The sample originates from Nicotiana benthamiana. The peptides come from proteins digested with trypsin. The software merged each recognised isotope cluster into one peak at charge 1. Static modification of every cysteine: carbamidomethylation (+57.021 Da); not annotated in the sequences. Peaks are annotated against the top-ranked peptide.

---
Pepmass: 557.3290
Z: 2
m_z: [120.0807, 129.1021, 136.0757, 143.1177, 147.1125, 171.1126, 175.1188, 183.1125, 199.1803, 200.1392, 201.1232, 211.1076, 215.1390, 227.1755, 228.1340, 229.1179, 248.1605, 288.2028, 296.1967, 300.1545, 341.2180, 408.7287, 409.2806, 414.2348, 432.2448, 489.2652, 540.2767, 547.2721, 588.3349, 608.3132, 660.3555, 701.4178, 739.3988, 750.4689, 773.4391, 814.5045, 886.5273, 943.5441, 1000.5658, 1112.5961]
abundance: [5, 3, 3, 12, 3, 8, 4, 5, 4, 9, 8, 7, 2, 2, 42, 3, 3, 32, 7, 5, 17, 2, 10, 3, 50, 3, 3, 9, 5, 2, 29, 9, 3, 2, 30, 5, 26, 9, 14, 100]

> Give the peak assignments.
y1-H2O 129.10
y1 147.11
int. LL-CO 199.18
a2 200.14
int. LD-CO 201.12
b2-NH3 211.11
int. LL 227.18
b2 228.13
int. LD 229.12
y2 248.16
b3 341.22
y4-H2O 414.23
y4 432.24
y5 547.27
y6 660.36
y7 773.44
y8 886.53
y9 1000.57

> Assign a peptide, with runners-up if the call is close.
{"INLLLDPSTK": "secure, 99%"}

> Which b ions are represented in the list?
b2 and b3.